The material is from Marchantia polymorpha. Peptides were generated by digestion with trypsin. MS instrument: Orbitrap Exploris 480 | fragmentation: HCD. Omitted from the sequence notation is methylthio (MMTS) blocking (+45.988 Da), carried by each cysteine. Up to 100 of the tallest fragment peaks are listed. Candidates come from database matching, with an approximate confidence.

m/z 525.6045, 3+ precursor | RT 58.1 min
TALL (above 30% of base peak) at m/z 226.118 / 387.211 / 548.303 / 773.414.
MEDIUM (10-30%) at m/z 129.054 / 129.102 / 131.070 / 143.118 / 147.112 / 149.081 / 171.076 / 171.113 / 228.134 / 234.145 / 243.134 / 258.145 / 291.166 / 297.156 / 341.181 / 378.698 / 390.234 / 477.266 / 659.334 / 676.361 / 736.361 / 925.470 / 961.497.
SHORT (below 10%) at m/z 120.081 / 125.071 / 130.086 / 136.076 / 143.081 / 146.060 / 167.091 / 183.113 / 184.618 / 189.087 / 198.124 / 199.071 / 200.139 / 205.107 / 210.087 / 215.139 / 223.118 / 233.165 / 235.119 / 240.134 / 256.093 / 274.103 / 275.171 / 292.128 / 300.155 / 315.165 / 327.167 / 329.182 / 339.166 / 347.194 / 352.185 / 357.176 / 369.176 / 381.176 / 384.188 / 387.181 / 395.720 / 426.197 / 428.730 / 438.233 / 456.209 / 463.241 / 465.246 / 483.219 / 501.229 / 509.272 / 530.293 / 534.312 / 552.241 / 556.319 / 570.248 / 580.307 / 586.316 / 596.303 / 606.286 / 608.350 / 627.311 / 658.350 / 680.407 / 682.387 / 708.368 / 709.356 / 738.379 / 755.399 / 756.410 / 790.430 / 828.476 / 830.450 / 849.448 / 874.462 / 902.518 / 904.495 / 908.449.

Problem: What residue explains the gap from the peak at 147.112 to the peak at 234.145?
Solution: Taking the difference yields 87.033, in agreement with serine (S), residue mass 87.032.

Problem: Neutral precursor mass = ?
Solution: Neutral mass = 3 × (m/z − 1.00728) = 1573.792 Da.

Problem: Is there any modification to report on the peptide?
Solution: No, nothing to report.

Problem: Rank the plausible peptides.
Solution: GGLESGLSTPQASVGSK
Chance of being right: 0.99

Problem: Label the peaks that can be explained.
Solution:
129.102,y1-H2O+
130.086,y1-NH3+
143.118,GL-CO internal
147.112,y1+
171.076,ST-H2O internal
171.113,GL internal
189.087,ST internal
198.124,PQ-CO internal
200.139,a3+
215.139,LE-CO internal
226.118,PQ internal
228.134,b3+
234.145,y2+
240.134,SGL-H2O internal
243.134,LE internal
256.093,ESG-H2O internal
258.145,SGL internal
274.103,ESG internal
291.166,y3+
297.156,PQA internal
300.155,GLE internal
315.165,ASVG internal
327.167,TPQ internal
329.182,a4+
339.166,b4-H2O+
357.176,b4+
378.698,y8-NH3++
384.188,PQAS internal
387.211,y8++
390.234,y4+
426.197,b5-H2O+
428.730,y9-H2O++
477.266,y5+
483.219,b6-H2O+
501.229,b6+
530.293,y6-H2O+
548.303,y6+
596.303,b7-H2O+
658.350,y7-H2O+
659.334,y7-NH3+
676.361,y7+
755.399,y8-H2O+
773.414,y8+
874.462,y9+
961.497,y10+

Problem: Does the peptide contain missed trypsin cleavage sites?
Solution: The peptide contains none.

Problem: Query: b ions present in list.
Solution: b3, b4 and b6.